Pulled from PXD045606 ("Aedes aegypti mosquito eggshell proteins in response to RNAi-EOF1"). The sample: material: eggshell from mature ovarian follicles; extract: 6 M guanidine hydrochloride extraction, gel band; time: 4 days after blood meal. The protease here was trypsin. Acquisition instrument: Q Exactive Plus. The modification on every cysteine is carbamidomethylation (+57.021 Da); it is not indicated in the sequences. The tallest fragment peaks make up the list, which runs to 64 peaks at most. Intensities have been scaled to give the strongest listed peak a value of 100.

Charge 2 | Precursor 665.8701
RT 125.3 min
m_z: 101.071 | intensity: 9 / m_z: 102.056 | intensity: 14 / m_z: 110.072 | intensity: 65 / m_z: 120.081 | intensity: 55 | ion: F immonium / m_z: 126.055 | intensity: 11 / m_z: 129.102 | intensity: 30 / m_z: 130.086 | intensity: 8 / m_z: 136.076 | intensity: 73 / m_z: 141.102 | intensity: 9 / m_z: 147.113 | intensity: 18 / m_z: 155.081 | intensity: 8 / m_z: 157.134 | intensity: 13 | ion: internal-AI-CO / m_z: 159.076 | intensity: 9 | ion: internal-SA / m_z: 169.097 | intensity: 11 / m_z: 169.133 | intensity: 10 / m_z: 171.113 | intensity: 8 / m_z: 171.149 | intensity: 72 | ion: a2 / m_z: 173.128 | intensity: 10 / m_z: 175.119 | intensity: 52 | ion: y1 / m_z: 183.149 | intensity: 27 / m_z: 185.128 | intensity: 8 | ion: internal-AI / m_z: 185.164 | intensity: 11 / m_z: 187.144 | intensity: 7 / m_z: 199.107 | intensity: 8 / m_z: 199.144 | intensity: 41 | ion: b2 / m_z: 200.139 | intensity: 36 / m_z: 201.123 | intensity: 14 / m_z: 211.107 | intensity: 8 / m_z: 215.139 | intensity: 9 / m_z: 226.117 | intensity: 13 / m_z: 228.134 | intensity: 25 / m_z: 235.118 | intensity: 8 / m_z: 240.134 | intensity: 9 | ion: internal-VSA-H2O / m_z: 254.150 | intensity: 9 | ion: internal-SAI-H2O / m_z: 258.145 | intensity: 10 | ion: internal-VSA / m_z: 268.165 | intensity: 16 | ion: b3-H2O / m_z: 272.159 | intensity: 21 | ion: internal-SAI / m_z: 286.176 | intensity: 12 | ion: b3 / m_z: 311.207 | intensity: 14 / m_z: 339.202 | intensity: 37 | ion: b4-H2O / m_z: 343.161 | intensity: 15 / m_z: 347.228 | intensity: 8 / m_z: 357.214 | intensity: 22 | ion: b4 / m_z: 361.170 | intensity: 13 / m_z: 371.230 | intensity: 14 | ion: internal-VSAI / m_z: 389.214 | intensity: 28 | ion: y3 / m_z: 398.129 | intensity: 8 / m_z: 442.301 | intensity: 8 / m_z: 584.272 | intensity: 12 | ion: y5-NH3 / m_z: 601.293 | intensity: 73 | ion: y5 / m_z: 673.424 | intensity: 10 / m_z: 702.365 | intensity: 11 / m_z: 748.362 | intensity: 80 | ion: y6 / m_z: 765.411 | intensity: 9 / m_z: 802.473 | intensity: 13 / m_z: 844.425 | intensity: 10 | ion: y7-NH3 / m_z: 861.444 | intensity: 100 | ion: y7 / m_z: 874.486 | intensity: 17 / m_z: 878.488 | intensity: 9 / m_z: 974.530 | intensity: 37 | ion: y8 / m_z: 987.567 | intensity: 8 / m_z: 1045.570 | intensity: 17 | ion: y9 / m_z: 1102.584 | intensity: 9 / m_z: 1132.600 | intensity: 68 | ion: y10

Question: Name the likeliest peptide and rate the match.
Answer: VVSAILFPDVDR (high, 99%)

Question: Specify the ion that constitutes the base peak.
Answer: The ion y7 gives the peak at m/z 861.444; it corresponds to the last 7 residues (LFPDVDR), charge 1+.